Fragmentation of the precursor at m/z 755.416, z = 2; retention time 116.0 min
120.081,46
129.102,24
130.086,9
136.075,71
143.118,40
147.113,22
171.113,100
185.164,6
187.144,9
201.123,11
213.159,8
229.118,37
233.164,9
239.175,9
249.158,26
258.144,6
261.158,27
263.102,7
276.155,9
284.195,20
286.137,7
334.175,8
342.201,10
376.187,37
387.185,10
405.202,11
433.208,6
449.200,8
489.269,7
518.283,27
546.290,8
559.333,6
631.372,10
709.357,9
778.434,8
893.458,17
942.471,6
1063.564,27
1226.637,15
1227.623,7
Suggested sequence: VALYGIDFLIEEK (confidence 99%)
PTMs: none
Calculated mass: 1508.8126 Da
Matched intensity: 87%
Cleavages seen: 10 of 12
Precursor neutral mass: 1508.817 Da
Order not shown by the fragments: V1-A2, G5-I6
Annotation: 120.08 -> F immonium | 129.10 -> y1-H2O | 130.09 -> y1-NH3 | 136.08 -> Y immonium | 143.12 -> a2 | 147.11 -> y1 | 171.11 -> b2 | 201.12 -> int. ID-CO | 229.12 -> int. ID | 233.16 -> int. FL-CO | 258.14 -> y2-H2O | 261.16 -> int. FL | 263.10 -> int. DF | 276.16 -> y2 | 284.20 -> b3 | 286.14 -> int. GID | 334.18 -> int. LYG | 376.19 -> int. IDF | 387.19 -> y3-H2O | 405.20 -> y3 | 433.21 -> int. GIDF | 449.20 -> int. YGID | 489.27 -> int. IDFL | 518.28 -> y4 | 631.37 -> y5 | 778.43 -> y6 | 893.46 -> y7 | 1063.56 -> y9 | 1226.64 -> y10 | 1227.62 -> y10 M+1

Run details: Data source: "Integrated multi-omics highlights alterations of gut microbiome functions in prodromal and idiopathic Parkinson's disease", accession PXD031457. Sample details: organism: human gut metagenome; material: feces. The protein sample was treated with trypsin for digestion. The instrument used was Q Exactive HF.